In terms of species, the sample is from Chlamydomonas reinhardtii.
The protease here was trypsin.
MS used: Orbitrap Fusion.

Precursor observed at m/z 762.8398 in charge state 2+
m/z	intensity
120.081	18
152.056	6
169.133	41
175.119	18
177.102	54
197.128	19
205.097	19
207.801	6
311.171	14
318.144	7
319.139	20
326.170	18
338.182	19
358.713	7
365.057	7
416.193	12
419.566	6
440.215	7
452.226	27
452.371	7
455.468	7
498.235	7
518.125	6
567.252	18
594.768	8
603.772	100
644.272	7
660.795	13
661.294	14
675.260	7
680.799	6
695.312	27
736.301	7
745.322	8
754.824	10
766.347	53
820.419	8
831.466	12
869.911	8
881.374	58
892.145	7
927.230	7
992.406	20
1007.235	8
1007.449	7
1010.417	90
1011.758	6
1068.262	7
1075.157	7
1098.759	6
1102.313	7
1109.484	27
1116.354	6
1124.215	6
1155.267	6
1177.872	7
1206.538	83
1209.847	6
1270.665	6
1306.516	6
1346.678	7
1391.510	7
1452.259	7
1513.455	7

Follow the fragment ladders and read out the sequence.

The precursor appears at m/z 762.8398 with charge 2+; its neutral mass is 1523.665 Da.

Reading from the C-terminal end, the y series starts at water plus a proton (19.018):
y1 175.119: +156.101 = R
y2 338.182: +163.063 = Y
y3 452.226: +114.044 = N
y4 567.252: +115.026 = D
y5 695.312: +128.060 = Q
y6 766.347: +71.035 = A
y7 881.374: +115.027 = D
y8 1010.417: +129.043 = E
y9 1109.484: +99.067 = V
y10 1206.538: +97.054 = P
Step from the final y ion to the whole peptide (MH+): 318.13 = a gap of unknown composition

b series from the N-terminal end, starting value H+ (1.007):
b2 205.097: +204.090 = a gap consistent with F + G
b3 319.139: +114.042 = N
b4 416.193: +97.054 = P

These steps get as far as [204.090]NPVEDAQDNYR, leaving the gaps open.

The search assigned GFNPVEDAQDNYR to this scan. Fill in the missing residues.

- GF: calculated 204.090, observed 204.090
The whole peptide comes to 1523.664 Da, against 1523.665 measured.

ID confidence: 0.99
Assigned peaks: y1 +R at 175.119; y2 +Y at 338.182; y3 +N at 452.226; y4 +D at 567.252; y5 +Q at 695.312; y6 +A at 766.347; y7 +D at 881.374; y8 +E at 1010.417; y9 +V at 1109.484; y10 +P at 1206.538; y10++ at 603.772; y11++ +N at 660.795; b2 +GF at 205.097; b3 +N at 319.139; b4 +P at 416.193; y8-H2O at 992.406; y10-H2O++ at 594.768; b5-NH3 at 498.235; a2 at 177.102; internal PV-CO at 169.133; internal PV at 197.128; internal NPV at 311.171; internal PVE at 326.170; internal NPVE at 440.215; imm. F at 120.081; y11++ isotope at 661.294